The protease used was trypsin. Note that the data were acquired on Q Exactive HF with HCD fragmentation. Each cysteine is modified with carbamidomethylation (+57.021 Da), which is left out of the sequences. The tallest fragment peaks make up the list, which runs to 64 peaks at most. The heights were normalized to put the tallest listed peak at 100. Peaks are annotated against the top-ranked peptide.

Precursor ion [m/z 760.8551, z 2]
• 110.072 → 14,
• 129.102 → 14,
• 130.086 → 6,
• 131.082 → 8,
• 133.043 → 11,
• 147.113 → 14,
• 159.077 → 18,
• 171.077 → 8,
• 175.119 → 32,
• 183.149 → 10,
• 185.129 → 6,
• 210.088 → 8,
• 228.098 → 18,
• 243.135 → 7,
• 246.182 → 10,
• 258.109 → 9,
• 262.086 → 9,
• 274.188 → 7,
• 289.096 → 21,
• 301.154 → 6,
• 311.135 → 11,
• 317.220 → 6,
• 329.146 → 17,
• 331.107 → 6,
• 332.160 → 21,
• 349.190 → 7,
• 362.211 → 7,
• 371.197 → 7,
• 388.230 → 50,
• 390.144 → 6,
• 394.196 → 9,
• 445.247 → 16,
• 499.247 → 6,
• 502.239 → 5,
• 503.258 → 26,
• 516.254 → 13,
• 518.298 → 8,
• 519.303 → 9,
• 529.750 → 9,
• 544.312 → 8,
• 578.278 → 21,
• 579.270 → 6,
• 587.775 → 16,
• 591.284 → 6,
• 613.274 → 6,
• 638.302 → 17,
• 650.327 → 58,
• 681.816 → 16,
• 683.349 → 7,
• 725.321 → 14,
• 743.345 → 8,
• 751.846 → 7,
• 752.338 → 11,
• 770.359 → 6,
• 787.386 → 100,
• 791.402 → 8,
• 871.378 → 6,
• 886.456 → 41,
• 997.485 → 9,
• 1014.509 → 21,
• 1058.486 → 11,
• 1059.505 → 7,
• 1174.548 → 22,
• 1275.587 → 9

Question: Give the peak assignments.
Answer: 110.072 immonium H | 131.082 a2+ | 133.043 immonium C(cam) | 159.077 b2+ | 175.119 y1+ | 228.098 b3-H2O+ | 262.086 TC internal | 274.188 y2+ | 289.096 CQ internal | 329.146 b4-H2O+ | 388.230 y3+ | 390.144 TCQ internal | 394.196 y6++ | 499.247 y8-NH3++ | 503.258 y4+ | 587.775 y9++ | 638.302 y10++ | 650.327 y5+ | 681.816 y11++ | 751.846 p-H2O++ | 752.338 p-NH3++ | 770.359 y6-NH3+ | 787.386 y6+ | 871.378 b8+ | 886.456 y7+ | 997.485 y8-NH3+ | 1014.509 y8+ | 1174.548 y9+ | 1275.587 y10+

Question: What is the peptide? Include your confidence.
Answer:
1) ASSTCQVHFDNVR - very likely, 90%

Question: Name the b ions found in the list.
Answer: b2 and b8.